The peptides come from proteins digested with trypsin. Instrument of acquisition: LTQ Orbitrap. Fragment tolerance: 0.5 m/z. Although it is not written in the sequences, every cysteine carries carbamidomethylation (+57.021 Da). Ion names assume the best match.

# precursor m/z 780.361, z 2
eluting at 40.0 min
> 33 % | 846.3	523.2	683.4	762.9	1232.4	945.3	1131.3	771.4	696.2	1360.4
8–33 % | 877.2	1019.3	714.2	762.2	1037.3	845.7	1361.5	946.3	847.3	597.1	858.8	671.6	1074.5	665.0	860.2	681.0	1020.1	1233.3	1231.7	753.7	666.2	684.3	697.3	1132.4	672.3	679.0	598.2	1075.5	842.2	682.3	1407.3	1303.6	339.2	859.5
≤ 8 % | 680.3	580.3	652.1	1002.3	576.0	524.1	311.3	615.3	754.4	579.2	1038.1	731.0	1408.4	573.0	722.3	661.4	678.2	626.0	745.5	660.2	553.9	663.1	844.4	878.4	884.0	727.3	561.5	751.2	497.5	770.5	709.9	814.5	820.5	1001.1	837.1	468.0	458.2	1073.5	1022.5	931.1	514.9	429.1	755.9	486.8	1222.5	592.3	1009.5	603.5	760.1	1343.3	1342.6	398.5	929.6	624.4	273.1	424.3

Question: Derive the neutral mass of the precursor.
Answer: Mass (neutral) 1558.707 Da, computed as (m/z − 1.00728) × 2.

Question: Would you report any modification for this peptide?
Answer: Yep: a heavy SILAC label on K15.

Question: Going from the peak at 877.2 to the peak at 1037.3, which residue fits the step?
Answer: A difference of 160.1 is observed; it matches cysteine (C) with carbamidomethylation, residue mass 160.0.

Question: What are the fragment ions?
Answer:
mz,ion
339.2,y3+
429.1,b5+
458.2,a6+
468.0,b6-H2O+
523.2,y5+
524.1,y5+ 13C
597.1,b7-H2O+
615.3,b7+
681.0,y13++
683.4,y6+
684.3,y6+ 13C
696.2,b8-H2O+
714.2,b8+
771.4,precursor-H2O++
846.3,y7+
847.3,y7+ 13C
860.2,b9-NH3+
877.2,b9+
945.3,y8+
946.3,y8+ 13C
1019.3,b10-H2O+
1037.3,b10+
1074.5,y9+
1075.5,y9+ 13C
1131.3,y10+
1132.4,y10+ 13C
1232.4,y11+
1233.3,y11+ 13C
1303.6,y12+
1342.6,y13-H2O+
1360.4,y13+
1361.5,y13+ 13C
1407.3,b14+
1408.4,b14+ 13C

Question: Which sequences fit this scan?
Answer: AQGATGEVYCPSGEK[+6.0201] (near certain)

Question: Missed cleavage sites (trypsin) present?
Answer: No missed cleavages.

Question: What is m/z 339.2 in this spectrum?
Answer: At m/z 339.2: y3+, corresponding to the last 3 residues (GEK), charge 1+.

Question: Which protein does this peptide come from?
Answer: Probable E3 ubiquitin-protein ligase IRF2BPL (Irf2bpl, Q8K3X4), residues 728 to 742.